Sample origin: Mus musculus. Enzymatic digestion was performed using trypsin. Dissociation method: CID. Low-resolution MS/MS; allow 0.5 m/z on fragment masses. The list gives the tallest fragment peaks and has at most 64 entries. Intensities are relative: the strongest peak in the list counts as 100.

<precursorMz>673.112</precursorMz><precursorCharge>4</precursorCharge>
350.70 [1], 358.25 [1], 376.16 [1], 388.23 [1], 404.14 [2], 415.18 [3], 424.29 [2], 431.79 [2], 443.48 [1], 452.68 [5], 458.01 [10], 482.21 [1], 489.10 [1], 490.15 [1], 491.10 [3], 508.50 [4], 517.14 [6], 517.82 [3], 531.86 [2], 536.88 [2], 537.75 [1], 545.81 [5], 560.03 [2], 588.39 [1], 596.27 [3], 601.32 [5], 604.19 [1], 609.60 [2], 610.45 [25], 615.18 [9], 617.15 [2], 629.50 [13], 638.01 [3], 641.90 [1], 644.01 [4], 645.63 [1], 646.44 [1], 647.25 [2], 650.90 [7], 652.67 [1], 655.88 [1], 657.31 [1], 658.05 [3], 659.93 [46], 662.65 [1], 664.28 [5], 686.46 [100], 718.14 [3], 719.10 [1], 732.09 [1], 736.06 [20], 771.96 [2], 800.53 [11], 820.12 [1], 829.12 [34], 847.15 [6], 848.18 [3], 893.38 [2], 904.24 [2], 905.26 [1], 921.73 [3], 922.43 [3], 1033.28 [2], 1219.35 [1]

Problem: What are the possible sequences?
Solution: (+229.16)-QMAGTEGEGEVPVLVTSENRK(+229.16) 99%

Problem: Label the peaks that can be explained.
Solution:
y10++: 686.46
b11++: 659.93
y13++: 829.12
b10++: 610.45
y11++: 736.06
y3-NH3: 629.50
y12++: 800.53
y10+++: 458.01
y15+++: 615.18
b11-H2O++: 650.90
b10-H2O++: 601.32
y9++: 638.01
y14+++: 596.27
y11+++: 491.10
y14++: 893.38
y7++: 531.86

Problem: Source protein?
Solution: Ankyrin-2 (Ank2, Q8C8R3), residues 2598 to 2618.